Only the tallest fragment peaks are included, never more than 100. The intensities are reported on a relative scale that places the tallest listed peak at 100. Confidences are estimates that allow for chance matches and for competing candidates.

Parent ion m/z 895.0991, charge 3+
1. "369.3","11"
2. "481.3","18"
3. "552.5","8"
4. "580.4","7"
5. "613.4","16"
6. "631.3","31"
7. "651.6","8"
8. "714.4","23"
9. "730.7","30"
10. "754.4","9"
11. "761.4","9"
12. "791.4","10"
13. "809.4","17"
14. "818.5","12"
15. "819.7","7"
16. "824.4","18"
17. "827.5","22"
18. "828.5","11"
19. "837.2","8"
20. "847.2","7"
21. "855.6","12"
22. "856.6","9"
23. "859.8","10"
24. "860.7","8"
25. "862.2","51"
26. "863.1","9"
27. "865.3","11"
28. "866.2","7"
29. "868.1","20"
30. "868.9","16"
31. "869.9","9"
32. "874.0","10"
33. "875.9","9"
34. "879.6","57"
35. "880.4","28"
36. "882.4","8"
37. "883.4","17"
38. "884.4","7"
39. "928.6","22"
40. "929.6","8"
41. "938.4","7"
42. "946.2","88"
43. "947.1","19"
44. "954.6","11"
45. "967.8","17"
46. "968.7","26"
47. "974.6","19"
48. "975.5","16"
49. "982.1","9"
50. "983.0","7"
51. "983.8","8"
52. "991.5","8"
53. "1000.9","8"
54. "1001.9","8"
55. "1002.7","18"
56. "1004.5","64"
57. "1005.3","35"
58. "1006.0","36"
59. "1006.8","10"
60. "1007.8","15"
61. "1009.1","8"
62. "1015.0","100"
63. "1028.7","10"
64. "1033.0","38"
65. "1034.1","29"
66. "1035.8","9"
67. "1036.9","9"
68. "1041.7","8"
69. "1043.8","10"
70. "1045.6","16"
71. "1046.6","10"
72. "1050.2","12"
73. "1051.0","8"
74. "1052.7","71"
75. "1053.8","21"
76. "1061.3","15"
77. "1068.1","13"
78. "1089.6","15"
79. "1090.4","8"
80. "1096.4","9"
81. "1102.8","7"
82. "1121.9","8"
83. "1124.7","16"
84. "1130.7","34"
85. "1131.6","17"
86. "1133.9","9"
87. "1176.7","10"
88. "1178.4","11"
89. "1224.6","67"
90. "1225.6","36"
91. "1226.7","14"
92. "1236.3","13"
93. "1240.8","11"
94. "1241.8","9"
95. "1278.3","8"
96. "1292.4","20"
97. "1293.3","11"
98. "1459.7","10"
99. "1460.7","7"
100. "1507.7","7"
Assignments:
* 481.3 = b5
* 580.4 = b6
* 613.4 = y7
* 714.4 = y8
* 730.7 = y15^2
* 754.4 = b14^2 or y22^3
* 827.5 = y9
* 855.6 = b16^2
* 928.6 = y18^2
* 974.6 = y10
* 1001.9 = y19^2
* 1045.6 = y11
* 1046.6 = y11 13C
* 1052.7 = y20^2
* 1096.4 = b10
* 1130.7 = y22^2
* 1176.7 = y12 or b22^2
* 1224.6 = b11
* 1225.6 = b11 13C
* 1240.8 = b24^2
* 1459.7 = y15
* 1460.7 = y15 13C
* 1507.7 = b14
Leading candidate: (-17.03)-QALQGVTFHMQPGEMAFLTGHSGAGK - 99%
PTMs: cyclisation to pyroglutamate on the N-terminus | Formula: C118H179N33O35S2 | Calculated mass: 2682.2683 Da | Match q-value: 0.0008 | Neutral mass: 2682.275 Da

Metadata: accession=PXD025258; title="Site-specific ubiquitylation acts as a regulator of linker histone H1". The study makes linker histone H1.2 carrying ubiquitin at defined lysines (K17, K64, K206) by click chemistry. It maps the ubiquitin-dependent interactome in HEK 293T lysate by affinity purification-MS and checks the products by intact-mass and peptide MS. The one deposited run is an intact-mass measurement on a micrOTOF II. For digestion, trypsin was used. Fragmentation by CID. Fragment tolerance: 0.5 m/z.